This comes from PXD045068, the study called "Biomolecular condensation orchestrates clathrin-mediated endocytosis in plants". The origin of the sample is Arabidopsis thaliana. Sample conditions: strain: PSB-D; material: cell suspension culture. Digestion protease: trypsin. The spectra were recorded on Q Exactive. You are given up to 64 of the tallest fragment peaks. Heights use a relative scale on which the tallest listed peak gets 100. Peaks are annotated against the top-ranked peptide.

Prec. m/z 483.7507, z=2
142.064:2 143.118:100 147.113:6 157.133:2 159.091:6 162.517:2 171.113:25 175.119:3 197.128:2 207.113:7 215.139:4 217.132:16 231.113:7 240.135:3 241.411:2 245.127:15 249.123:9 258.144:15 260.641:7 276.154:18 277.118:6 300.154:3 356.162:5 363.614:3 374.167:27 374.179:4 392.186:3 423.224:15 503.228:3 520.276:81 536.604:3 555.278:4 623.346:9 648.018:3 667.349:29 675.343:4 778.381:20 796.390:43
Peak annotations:
- y1, 147.113
- y2, 276.154
- y3, 423.224
- y4, 520.276
- y4²⁺, 260.641
- y5, 667.349
- y6, 796.390
- b2, 171.113
- b3, 300.154
- y2-H2O, 258.144
- y6-H2O, 778.381
- a2, 143.118
- int FP-CO, 217.132
- int FP, 245.127
- int EF-CO, 249.123
- int EF, 277.118
Leading candidate: GIEFPFEK
Estimated confidence: confident
Theoretical neutral mass: 965.4858 Da; Explained intensity: 79%; Bond coverage: 6 of 7; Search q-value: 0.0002; Protein match: (thale cress) hypothetical protein (At2g41380, A0A178VRY6); Observed mass: 965.487 Da; Residues the ladder does not order: G1-I2